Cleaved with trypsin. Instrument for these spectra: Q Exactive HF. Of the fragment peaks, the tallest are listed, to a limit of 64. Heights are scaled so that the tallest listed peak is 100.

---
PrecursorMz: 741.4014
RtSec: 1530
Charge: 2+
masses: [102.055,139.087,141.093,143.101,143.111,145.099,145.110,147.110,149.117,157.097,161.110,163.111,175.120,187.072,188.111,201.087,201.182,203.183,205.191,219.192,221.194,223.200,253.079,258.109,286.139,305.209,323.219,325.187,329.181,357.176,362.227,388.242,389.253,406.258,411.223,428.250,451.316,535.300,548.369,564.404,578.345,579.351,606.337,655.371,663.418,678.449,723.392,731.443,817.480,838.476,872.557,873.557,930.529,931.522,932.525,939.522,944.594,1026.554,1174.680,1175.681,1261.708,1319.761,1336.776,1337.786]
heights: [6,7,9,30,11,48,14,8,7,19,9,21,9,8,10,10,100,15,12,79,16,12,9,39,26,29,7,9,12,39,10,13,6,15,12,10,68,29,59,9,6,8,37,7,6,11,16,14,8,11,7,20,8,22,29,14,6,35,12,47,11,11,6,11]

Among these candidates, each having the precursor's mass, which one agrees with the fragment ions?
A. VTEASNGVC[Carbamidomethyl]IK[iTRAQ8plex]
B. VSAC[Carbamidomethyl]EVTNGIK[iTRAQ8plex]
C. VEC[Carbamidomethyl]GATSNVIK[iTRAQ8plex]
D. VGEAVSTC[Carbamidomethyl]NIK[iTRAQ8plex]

Answer: D
Count the b and y ions that match: 2 for A, 2 for B, 2 for C and 9 for D.

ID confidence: near certain
Peak assignments:
imm(E) 102.055
b(2)-H2O 139.087
b(2) 157.097
b(3) 286.139
a(4) 329.181
b(4) 357.176
y(1) 451.316
y(2) 564.404
y(3) 678.449
y(4) 838.476
y(5) 939.522
y(6) 1026.554